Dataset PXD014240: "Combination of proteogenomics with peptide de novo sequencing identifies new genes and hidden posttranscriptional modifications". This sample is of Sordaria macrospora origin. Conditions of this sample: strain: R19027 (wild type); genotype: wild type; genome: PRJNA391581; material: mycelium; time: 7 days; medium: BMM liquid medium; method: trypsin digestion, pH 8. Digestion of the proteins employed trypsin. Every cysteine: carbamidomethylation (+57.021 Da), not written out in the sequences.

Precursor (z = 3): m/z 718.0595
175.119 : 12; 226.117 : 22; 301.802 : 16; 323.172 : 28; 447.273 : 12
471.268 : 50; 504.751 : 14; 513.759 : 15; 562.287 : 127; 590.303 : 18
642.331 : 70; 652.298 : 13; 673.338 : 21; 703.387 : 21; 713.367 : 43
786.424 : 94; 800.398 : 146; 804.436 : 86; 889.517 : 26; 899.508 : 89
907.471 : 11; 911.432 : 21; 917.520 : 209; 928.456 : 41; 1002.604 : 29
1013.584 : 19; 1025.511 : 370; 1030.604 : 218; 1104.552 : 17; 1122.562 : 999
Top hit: IPVHANATLLPPQSAGNPQAR, 0.99
PTMs: none; Theoretical neutral mass: 2151.1549 Da; Precursor error: +0.8 ppm; Bond coverage: 12 of 20; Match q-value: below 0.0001; Protein match: Putative phospholipase (SMACR_07063, A0A8S8ZTS7)
Annotation: [(1122.56, "y11"), (1025.51, "y10"), (1030.60, "b10"), (917.52, "b9"), (800.40, "y8"), (786.42, "b8-H2O"), (899.51, "b9-H2O"), (804.44, "b8"), (642.33, "y6"), (471.27, "y4"), (713.37, "y7"), (928.46, "y9"), (1002.60, "a10"), (323.17, "internal PPQ"), (226.12, "internal PQ"), (703.39, "b7"), (911.43, "y9-NH3"), (1013.58, "b10-NH3"), (590.30, "internal PVHANA"), (1104.55, "y11-H2O"), (504.75, "y10-NH3++"), (447.27, "b4"), (175.12, "y1")]